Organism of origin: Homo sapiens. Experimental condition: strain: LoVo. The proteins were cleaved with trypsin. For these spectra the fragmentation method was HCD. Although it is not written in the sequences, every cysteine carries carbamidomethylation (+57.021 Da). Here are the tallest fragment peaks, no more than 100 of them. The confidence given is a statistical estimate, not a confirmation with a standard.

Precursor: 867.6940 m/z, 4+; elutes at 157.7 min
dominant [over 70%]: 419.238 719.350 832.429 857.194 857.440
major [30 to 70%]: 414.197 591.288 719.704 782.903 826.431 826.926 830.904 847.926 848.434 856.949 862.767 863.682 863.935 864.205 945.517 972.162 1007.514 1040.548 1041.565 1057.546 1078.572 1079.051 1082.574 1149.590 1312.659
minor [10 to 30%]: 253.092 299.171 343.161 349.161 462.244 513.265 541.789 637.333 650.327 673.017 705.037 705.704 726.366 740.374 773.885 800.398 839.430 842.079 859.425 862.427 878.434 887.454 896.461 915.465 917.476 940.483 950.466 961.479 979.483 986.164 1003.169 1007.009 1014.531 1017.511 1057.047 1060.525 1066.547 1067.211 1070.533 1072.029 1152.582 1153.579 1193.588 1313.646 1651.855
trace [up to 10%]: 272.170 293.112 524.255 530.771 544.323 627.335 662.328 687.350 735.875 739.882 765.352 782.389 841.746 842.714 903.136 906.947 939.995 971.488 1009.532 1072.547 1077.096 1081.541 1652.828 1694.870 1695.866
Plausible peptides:
1) NLDAVHDITVAYPHNIPQSEK(+43.01)HLLQGDFPR (99%)
Matched intensity: 40% | Protein match: Lysocardiolipin acyltransferase 1 (LCLAT1, Q6UWP7) | Position in protein: 250-279 | Stretches of unproven order: N1-D3, V10-A11, P13-H14, P17-E20, G26-D27, P29-R30
Fragment matches: 272.170: y2; 419.238: y3; 591.288: y5; 719.350: y6; 832.429: y7; 945.517: y8; 1082.574: y9; 541.789: y9++; 627.335: y10++; 1694.870: y14; 847.926: y14++; 343.161: b3; 414.197: b4; 513.265: b5; 650.327: b6; 765.352: b7; 878.434: b8; 979.483: b9; 1149.590: b11; 1312.659: b12; 773.885: b14++; 830.904: b15++; 887.454: b16++; 1193.588: b21++; 841.746: b22+++; 726.366: y12-H2O++; 839.430: y14-NH3++; 1060.525: b10-H2O; 530.771: b10-H2O++; 299.171: internal LQG; 349.161: internal PHN; 462.244: internal PHNI; 842.079: b22+++ isotope; 848.434: y14++ isotope; 1695.866: y14 isotope